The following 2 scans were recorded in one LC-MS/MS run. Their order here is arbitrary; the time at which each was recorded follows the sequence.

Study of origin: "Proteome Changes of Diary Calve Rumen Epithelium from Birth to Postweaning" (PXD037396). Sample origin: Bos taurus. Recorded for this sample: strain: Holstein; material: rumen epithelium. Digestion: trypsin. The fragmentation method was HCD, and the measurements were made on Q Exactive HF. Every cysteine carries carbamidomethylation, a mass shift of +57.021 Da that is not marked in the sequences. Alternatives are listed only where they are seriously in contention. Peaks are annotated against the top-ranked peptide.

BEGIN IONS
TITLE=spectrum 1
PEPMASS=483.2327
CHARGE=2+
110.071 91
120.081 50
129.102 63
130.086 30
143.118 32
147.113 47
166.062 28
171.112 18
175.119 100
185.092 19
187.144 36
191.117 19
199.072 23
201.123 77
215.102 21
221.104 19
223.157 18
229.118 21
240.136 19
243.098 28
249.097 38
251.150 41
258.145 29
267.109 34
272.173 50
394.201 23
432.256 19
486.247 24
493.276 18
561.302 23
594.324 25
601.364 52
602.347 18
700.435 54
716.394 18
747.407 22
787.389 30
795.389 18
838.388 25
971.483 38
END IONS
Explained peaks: F immonium = 120.08, y1-H2O = 129.10, y1-NH3 = 130.09, y1 = 147.11, a2 = 215.10, b2 = 243.10, y2-NH3 = 258.15, y4 = 493.28, y5 = 594.32, y7 = 838.39
First choice: [Delta:H(2)C(2)]-TDETAFQK [85%]; or another sequence or form [15%]
tR = 16.6 min

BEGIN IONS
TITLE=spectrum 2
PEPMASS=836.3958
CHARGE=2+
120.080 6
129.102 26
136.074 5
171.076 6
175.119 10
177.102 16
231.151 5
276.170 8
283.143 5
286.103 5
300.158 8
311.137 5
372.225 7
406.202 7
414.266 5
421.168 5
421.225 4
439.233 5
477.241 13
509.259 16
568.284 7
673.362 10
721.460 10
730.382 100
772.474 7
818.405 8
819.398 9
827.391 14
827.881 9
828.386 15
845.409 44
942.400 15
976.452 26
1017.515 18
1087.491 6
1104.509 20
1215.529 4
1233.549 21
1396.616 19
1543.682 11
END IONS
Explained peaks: F immonium = 120.08, Y immonium = 136.07, y1 = 175.12, b2 = 276.17, internal FY-CO = 283.14, internal FY = 311.14, y4 = 406.20, internal YEQ = 421.17, b3-H2O = 421.23, b3 = 439.23, y5 = 477.24, y7 = 673.36, y8 = 730.38, p-NH3++ = 827.88, y9-NH3 = 828.39, y9 = 845.41, b7 = 942.40, y10 = 976.45, y11-NH3 = 1087.49, y11 = 1104.51, y12 = 1233.55, y13 = 1396.62, y14 = 1543.68
First choice: KFYEQMN[Deamidated]GPVAGSSR [99%]
tR = 21.1 min